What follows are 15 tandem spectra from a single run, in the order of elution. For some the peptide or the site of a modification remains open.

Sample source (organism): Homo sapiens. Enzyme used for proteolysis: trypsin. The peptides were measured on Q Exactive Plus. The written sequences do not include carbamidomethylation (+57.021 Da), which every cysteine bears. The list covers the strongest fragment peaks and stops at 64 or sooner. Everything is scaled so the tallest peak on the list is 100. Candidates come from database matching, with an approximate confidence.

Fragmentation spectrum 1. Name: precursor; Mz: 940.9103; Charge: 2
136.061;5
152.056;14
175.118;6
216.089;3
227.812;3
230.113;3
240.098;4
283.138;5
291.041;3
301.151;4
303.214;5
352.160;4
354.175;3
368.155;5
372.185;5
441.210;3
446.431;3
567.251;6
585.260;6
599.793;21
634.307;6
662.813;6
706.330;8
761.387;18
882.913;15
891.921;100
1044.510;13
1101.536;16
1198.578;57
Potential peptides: {"AASAASGS(+79.97)PGPGEGSAGGEKR": 0.98}
Mass error: -0.1 ppm
Precursor neutral mass: 1879.806 Da
Ions assigned: 891.921 is p-98^2, 1198.578 is y13, 599.793 is y13^2, 761.387 is y8, 1101.536 is y12, 1044.510 is y11, 706.330 is y16-98^2, 662.813 is y15-98^2, 175.118 is y1, 585.260 is b8-98, 634.307 is y14-98^2, 372.185 is b5, 283.138 is b4-18, 303.214 is y2, 301.151 is b4, 441.210 is b6-18, 354.175 is b5-18, 230.113 is b3

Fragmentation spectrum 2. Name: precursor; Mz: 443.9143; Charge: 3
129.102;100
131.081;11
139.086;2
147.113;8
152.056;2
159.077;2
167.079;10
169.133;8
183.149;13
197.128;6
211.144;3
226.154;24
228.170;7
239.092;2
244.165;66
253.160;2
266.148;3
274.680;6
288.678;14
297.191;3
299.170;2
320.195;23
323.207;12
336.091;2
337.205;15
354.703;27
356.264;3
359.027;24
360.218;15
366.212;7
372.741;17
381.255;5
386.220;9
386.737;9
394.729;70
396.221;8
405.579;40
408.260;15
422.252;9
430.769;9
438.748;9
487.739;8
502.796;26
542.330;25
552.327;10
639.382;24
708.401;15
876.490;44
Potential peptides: {"KVKPAS(+79.97)PVAQPK": 0.99}
Mass error: -0.5 ppm
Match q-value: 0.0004
Precursor neutral mass: 1328.721 Da
Ions assigned: 129.102 is y1-18, 244.165 is y2, 876.490 is y9-98, 354.703 is y7-98^2, 502.796 is y10-98^2, 542.330 is y5, 639.382 is y6, 226.154 is y2-18, 320.195 is y6^2, 708.401 is y7-98, 552.327 is y11-98^2, 430.769 is b9-98^2, 438.748 is y9-98^2, 147.113 is y1, 487.739 is y9^2, 396.221 is int PVAQ, 169.133 is int PV-28, 228.170 is b2, 197.128 is int PV, 297.191 is b6-98^2, 211.144 is b2-17, 356.264 is b3, 299.170 is int VAQ

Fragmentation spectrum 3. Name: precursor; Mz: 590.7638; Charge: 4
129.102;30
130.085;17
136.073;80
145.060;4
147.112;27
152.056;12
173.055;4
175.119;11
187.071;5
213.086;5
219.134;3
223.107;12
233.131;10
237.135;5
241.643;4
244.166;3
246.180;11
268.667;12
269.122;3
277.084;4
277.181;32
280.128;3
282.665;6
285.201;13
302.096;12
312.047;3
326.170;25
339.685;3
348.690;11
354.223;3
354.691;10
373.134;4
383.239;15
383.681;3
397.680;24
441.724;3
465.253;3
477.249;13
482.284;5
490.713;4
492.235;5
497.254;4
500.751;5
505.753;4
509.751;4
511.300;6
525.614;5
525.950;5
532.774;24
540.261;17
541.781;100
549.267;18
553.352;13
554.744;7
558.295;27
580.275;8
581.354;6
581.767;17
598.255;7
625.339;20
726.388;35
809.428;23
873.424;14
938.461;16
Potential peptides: {"RKS(+79.97)QVN(+0.98)GEAGSYEM(+15.99)TNQHVK": 0.90}
Mass error: -0.1 ppm
Precursor neutral mass: 2359.026 Da
Ions assigned: 136.073 is Y immonium, 726.388 is y6, 129.102 is y1-18, 147.112 is y1, 397.680 is b6^2, 809.428 is y7-64, 625.339 is y5, 549.267 is b11-98^2, 130.085 is y1-17, 938.461 is y8-64, 383.239 is y3, 873.424 is y7, 285.201 is b2, 477.249 is b9-98^2, 302.096 is int N(+0.98)GE, 246.180 is y2, 348.690 is b6-98^2, 354.691 is y6-18^2, 598.255 is b11^2, 554.744 is b10^2, 581.354 is b5-98, 511.300 is y4, 482.284 is b4-98, 187.071 is int GE, 237.135 is int HV, 277.084 is int EM(+15.99), 145.060 is int GS, 505.753 is b10-98^2, 173.055 is int N(+0.98)G, 373.134 is int N(+0.98)GEA, 490.713 is b8^2, 241.643 is b4-98^2, 441.724 is b8-98^2, 354.223 is b3-98

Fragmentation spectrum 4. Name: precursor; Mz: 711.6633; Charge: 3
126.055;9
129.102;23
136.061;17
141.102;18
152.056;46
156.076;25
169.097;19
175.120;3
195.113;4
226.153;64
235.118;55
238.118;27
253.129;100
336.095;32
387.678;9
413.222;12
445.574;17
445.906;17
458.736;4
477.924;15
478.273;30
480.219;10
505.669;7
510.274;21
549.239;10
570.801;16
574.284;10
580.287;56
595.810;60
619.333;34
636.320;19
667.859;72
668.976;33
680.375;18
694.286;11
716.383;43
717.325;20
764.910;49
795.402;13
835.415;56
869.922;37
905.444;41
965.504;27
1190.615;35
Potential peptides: {"GAPAS(+79.97)PSASHPQGLDTTPKPH": 0.98}
Mass error: -0.3 ppm
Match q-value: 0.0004
Precursor neutral mass: 2131.968 Da
Ions assigned: 253.129 is y2, 595.810 is y11^2, 835.415 is y16^2, 235.118 is y2-18, 905.444 is y18-98^2, 869.922 is y17-98^2, 1190.615 is y11, 668.976 is y19^3, 336.095 is int PAS(+79.97), 478.273 is y4, 965.504 is y9, 156.076 is y1, 680.375 is y6, 795.402 is y7, 480.219 is int PSASH

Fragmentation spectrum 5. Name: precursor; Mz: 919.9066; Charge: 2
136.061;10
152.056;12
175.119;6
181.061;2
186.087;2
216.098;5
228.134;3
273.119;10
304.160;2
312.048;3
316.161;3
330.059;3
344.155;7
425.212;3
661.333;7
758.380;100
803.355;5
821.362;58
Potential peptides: {"SQGAVANANST(+79.97)PPPYER": 0.55, "SQGAVANANS(+79.97)TPPPYER": 0.35}
Same sequence; the site is what is uncertain.
Precursor neutral mass: 1837.799 Da
Ions assigned for the first candidate: 758.380 is y6, 273.119 is b3, 661.333 is y5, 344.155 is b4, 175.119 is y1, 216.098 is b2, 803.355 is y15-18^2, 425.212 is b5-18, 316.161 is a4, 228.134 is int GAV, 304.160 is y2, 186.087 is int QG

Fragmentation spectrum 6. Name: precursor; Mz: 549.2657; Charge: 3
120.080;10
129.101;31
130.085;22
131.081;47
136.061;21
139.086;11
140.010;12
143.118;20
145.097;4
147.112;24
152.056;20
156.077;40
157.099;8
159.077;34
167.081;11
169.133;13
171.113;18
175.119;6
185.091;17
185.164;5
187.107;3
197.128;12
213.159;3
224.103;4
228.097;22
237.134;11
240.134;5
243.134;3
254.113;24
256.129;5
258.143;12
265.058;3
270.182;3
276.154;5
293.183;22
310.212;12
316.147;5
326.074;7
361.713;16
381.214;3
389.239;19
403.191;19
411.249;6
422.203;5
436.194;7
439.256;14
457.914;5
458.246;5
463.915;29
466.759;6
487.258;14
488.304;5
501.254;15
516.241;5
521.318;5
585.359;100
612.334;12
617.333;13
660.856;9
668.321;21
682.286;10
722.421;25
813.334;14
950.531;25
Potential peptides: {"SAS(+79.97)PSSVEVHPVLEK": 0.95}
Mass error: -0.5 ppm
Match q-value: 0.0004
Precursor neutral mass: 1644.775 Da
Ions assigned: 585.359 is y5, 131.081 is a2, 159.077 is b2, 129.101 is y1-18, 950.531 is y8, 722.421 is y6, 147.112 is y1, 130.085 is y1-17, 293.183 is y5^2, 228.097 is b3-98, 389.239 is y3, 185.091 is int PS, 361.713 is y6^2, 439.256 is int PVLE, 169.133 is int PV-28, 612.334 is y11^2, 258.143 is y2-18, 310.212 is int PVL, 197.128 is int PV, 167.081 is int PS-18, 237.134 is int VH, 660.856 is y12^2, 326.074 is b3, 466.759 is y8-18^2, 411.249 is y7^2, 276.154 is y2, 185.164 is int VL-28, 488.304 is y4, 316.147 is int SVE, 213.159 is int VL, 187.107 is int SV, 243.134 is int LE, 265.058 is int S(+79.97)P

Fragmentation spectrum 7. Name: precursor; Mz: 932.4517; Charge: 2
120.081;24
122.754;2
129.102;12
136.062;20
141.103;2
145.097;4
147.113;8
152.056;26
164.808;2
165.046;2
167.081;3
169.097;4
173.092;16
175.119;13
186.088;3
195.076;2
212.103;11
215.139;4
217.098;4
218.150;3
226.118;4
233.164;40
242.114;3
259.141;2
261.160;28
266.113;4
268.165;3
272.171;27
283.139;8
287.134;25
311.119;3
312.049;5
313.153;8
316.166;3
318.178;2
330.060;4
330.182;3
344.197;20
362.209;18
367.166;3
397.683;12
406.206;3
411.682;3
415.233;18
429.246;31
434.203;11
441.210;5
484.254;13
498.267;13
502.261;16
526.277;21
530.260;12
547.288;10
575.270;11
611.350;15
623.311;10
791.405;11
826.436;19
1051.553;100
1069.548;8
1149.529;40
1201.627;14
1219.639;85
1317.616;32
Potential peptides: {"FITANPAPQSQLS(+79.97)PNAK": 0.99}
Mass error: -2.1 ppm
Precursor neutral mass: 1862.889 Da
Ions assigned: 1051.553 is y10-98, 1219.639 is y12-98, 1149.529 is y10, 233.164 is a2, 1317.616 is y12, 429.246 is y4, 261.160 is b2, 287.134 is int TAN, 120.081 is F immonium, 526.277 is y10-98^2, 344.197 is b3-18, 826.436 is y8-98, 362.209 is b3, 415.233 is b4-18, 173.092 is int TA, 611.350 is y6-98, 498.267 is y5-98, 530.260 is b5-17, 129.102 is y1-18, 575.270 is y10^2, 212.103 is int NP, 547.288 is b5, 283.139 is int ANP, 313.153 is int PQS, 147.113 is y1, 441.210 is int PQSQ, 169.097 is int PA, 226.118 is int PQ, 145.097 is int TA-28, 215.139 is int IT, 186.088 is int AN, 218.150 is y2, 141.103 is int PA-28

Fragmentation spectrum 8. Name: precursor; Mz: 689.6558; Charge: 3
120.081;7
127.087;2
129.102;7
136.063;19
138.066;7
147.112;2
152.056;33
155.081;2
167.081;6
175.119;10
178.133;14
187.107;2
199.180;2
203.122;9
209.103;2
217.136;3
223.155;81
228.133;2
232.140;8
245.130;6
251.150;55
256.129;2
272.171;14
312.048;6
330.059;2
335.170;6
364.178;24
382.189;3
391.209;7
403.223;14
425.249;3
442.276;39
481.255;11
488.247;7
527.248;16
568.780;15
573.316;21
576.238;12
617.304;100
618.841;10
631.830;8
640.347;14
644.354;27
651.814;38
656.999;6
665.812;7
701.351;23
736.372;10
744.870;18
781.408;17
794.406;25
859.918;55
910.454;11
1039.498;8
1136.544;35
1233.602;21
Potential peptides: {"HIMVSVS(+79.97)PPEEHAMPIGR": 0.99}
Mass error: -1.1 ppm
Precursor neutral mass: 2065.946 Da
Ions assigned: 617.304 is y11^2, 223.155 is a2, 251.150 is b2, 859.918 is y16-98^2, 442.276 is y4, 651.814 is y12-98^2, 1136.544 is y10, 644.354 is y6, 794.406 is y15-98^2, 364.178 is b3-18, 701.351 is y13-98^2, 1233.602 is y11, 573.316 is y5, 744.870 is y14-98^2, 781.408 is y7, 568.780 is y10^2, 910.454 is y8, 481.255 is b4, 175.119 is y1, 1039.498 is y9, 232.140 is y2, 391.209 is y7^2, 656.999 is p-98^3, 245.130 is int IM, 382.189 is b3, 425.249 is y4-17, 217.136 is int IM-28, 187.107 is int VS, 209.103 is int HA

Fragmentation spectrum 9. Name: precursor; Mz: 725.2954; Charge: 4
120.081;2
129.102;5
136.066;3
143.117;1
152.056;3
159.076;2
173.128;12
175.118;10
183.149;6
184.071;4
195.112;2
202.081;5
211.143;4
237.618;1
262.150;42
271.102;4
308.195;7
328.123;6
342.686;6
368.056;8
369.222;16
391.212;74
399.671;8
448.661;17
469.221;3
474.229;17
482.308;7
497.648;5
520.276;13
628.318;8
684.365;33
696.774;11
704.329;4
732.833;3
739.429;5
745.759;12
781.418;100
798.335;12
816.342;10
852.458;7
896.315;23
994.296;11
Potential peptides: {"S(+79.97)RS(+79.97)RS(+79.97)PT(+79.97)PPSSAGLGSNSAPPIPDSR": 0.65, "anything else": 0.35}
Precursor neutral mass: 2897.152 Da
Ions assigned: 781.418 is y7, 391.212 is y7^2, 262.150 is y2, 684.365 is y6, 474.229 is y4, 520.276 is int PPIPD, 745.759 is b13-98^2, 994.296 is b7-98, 175.118 is y1, 852.458 is y8, 308.195 is int PPI, 183.149 is int PI-28, 342.686 is y6^2, 202.081 is int SN, 497.648 is b7-98^2, 184.071 is int SN-18, 211.143 is int PI, 195.112 is int PP, 159.076 is int SA, 237.618 is y4^2

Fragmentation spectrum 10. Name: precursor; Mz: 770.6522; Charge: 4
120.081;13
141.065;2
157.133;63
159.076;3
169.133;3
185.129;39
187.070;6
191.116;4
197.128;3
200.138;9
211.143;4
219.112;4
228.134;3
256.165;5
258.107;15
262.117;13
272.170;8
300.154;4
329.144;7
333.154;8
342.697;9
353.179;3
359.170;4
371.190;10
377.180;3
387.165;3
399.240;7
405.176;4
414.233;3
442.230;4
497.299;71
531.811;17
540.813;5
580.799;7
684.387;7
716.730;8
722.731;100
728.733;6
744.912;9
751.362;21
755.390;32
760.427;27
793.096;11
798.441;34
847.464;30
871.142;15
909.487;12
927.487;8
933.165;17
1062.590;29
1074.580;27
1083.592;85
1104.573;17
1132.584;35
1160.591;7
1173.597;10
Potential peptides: {"AIADAFNLPSSHLRPITDS(+79.97)PVLGAQRPR": 0.90}
Mass error: +1.1 ppm
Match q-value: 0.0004
Precursor neutral mass: 3078.580 Da
Ions assigned: 1083.592 is y20-98^2, 497.299 is y9^2, 157.133 is a2, 185.129 is b2, 1132.584 is y20^2, 755.390 is y20^3, 531.811 is y10-98^2, 258.107 is int ADA, 262.117 is int FN, 120.081 is F immonium, 371.190 is b4, 744.912 is y14-98^2, 200.138 is int NL-28, 342.697 is y6^2, 272.170 is y2, 333.154 is int AFN, 399.240 is y7^2, 580.799 is y10^2, 684.387 is y6, 1160.591 is y10, 187.070 is int AD, 256.165 is b3, 211.143 is int LP, 442.230 is b5, 219.112 is int AF, 405.176 is int ADAF, 191.116 is int AF-28, 300.154 is int IAD, 169.133 is int PV-28, 414.233 is a5, 353.179 is b4-18, 228.134 is int NL, 197.128 is int PV, 159.076 is int AD-28

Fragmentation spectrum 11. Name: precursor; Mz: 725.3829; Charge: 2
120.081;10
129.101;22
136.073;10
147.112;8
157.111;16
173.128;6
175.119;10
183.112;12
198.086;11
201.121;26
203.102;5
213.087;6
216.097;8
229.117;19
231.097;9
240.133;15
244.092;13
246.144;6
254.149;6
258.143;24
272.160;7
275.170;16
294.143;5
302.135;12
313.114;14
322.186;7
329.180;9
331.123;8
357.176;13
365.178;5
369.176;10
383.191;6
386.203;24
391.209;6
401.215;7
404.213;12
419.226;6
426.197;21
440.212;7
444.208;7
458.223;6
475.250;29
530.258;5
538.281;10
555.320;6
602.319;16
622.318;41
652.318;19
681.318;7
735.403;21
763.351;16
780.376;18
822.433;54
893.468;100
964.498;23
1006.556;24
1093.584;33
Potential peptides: {"LDQSLASLFAEQK": 0.99}
Mass error: +0.1 ppm
Precursor neutral mass: 1448.751 Da
Ions assigned: 893.468 is y8, 822.433 is y7, 622.318 is y5, 1093.584 is y10, 475.250 is y4, 201.121 is a2, 258.143 is y2-17, 1006.556 is y9, 386.203 is y3-18, 129.101 is y1-18, 426.197 is b4-18, 735.403 is y6, 229.117 is b2, 275.170 is y2, 602.319 is y11-18^2, 313.114 is int DQS-18, 357.176 is b3, 244.092 is int DQ, 404.213 is y3, 198.086 is int QS-18, 120.081 is F immonium, 329.180 is a3, 331.123 is int DQS, 147.112 is y1, 216.097 is int QS, 444.208 is b4, 272.160 is int SLA, 254.149 is int SLA-18, 458.223 is y4-17, 419.226 is int ASLF

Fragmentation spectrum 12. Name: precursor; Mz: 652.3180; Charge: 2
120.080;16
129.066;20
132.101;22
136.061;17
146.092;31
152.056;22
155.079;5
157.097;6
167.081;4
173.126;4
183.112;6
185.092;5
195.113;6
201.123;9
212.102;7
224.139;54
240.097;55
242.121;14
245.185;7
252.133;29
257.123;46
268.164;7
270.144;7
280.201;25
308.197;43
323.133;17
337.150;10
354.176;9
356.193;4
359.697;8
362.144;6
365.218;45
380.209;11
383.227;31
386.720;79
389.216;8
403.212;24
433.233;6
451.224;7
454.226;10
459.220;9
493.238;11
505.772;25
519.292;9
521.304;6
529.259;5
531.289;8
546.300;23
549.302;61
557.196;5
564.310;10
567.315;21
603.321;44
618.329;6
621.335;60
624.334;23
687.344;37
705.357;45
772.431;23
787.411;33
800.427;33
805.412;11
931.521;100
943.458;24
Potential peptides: {"QQPPLGPSSS(+79.97)LL": 0.50, "QQPPLGPSS(+79.97)SLL": 0.45}
Same sequence; the site is what is uncertain.
Precursor neutral mass: 1302.621 Da
Ions assigned for the first candidate: 549.302 is int PPLGPS, 621.335 is b6, 240.097 is b2-17, 257.123 is b2, 365.218 is int PPLG, 603.321 is p-98^2, 308.197 is int PPL, 787.411 is b8-18, 546.300 is b5-18, 132.101 is y1, 805.412 is b8, 337.150 is b3-17, 564.310 is b5, 354.176 is b3, 245.185 is y2, 268.164 is int PLG, 451.224 is b4

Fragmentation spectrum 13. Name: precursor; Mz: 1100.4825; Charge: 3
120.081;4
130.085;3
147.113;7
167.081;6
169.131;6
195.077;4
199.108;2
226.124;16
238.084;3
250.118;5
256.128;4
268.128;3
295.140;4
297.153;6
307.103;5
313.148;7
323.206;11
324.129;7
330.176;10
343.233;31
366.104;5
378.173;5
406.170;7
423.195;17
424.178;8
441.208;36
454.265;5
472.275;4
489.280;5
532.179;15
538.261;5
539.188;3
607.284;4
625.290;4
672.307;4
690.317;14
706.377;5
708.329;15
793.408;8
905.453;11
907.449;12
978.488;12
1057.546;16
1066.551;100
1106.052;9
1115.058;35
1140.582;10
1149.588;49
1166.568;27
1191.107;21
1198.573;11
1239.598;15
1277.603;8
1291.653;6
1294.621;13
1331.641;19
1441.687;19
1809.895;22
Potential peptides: {"GSVS(+79.97)QPST(+79.97)PS(+79.97)PPKPTGIFQTSANSSFEPVK": 0.50, "GS(+79.97)VSQPST(+79.97)PS(+79.97)PPKPTGIFQTSANSSFEPVK": 0.30, "GSVS(+79.97)QPS(+79.97)TPS(+79.97)PPKPTGIFQTSANSSFEPVK": 0.05, "GS(+79.97)VSQPS(+79.97)TPS(+79.97)PPKPTGIFQTSANSSFEPVK": 0.05}
Same sequence; the site is what is uncertain.
Precursor neutral mass: 3298.426 Da
Ions assigned for the first candidate: 1066.551 is y20^2, 1149.588 is y22-98^2, 441.208 is b5-98, 343.233 is y3, 1166.568 is y11, 1809.895 is y17, 1441.687 is y13, 1057.546 is y20-18^2, 1294.621 is y12, 907.449 is y8, 978.488 is y9, 1198.573 is y22^2, 323.206 is int PPK, 905.453 is y17^2, 1277.603 is y12-17, 793.408 is y7, 147.113 is y1, 313.148 is b4-98, 366.104 is int PST(+79.97), 706.377 is y6, 454.265 is y4-18, 538.261 is b6-98, 625.290 is b7-98, 472.275 is y4, 120.081 is F immonium, 256.128 is int PTG, 539.188 is b5, 130.085 is y1-17, 199.108 is int PT

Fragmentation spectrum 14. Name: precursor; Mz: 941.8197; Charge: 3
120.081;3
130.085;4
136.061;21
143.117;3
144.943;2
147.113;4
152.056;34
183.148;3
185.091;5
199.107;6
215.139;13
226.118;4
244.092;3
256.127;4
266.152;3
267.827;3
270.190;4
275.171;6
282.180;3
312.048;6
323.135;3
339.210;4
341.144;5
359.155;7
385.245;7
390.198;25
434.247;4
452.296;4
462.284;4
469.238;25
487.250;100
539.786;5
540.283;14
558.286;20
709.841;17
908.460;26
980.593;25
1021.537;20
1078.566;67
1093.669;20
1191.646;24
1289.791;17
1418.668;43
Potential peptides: {"RLS(+79.97)LTSGLIGILTPSSSSSSQLAPN(+0.98)GAK": 0.90}
Mass error: -1.9 ppm
Precursor neutral mass: 2822.437 Da
Ions assigned: 487.250 is y5, 1078.566 is b10, 1418.668 is y15, 908.460 is b8, 980.593 is b10-98, 390.198 is y4, 1191.646 is b11, 1021.537 is b9, 1093.669 is b11-98, 558.286 is y6, 709.841 is y15^2, 215.139 is int LT, 359.155 is int PSSS, 385.245 is int GILT, 199.107 is int TP, 275.171 is y3, 185.091 is int PS, 539.786 is b10^2, 341.144 is int APN(+0.98)G, 270.190 is b2, 462.284 is b9-98^2, 339.210 is b3-98, 452.296 is b4-98, 130.085 is y1-17, 147.113 is y1, 244.092 is int N(+0.98)GA, 282.180 is int LAP

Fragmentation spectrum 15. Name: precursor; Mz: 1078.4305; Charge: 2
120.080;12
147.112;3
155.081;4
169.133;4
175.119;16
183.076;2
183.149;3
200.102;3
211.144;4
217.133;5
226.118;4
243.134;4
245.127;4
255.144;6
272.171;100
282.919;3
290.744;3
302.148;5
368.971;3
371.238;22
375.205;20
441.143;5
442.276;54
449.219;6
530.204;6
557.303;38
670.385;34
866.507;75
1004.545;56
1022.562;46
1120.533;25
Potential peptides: {"AGMS(+79.97)SNQS(+79.97)ISS(+79.97)PVLDAVPR": 0.35, "AGMSS(+79.97)NQS(+79.97)ISS(+79.97)PVLDAVPR": 0.30, "AGMS(+79.97)S(+79.97)NQSISS(+79.97)PVLDAVPR": 0.25}
Same sequence; the site is what is uncertain.
Precursor neutral mass: 2154.846 Da
Ions assigned for the first candidate: 272.171 is y2, 866.507 is y8, 442.276 is y4, 1022.562 is y10-98, 557.303 is y5, 670.385 is y6, 1120.533 is y10, 371.238 is y3, 175.119 is y1, 530.204 is b6-98, 255.144 is y2-17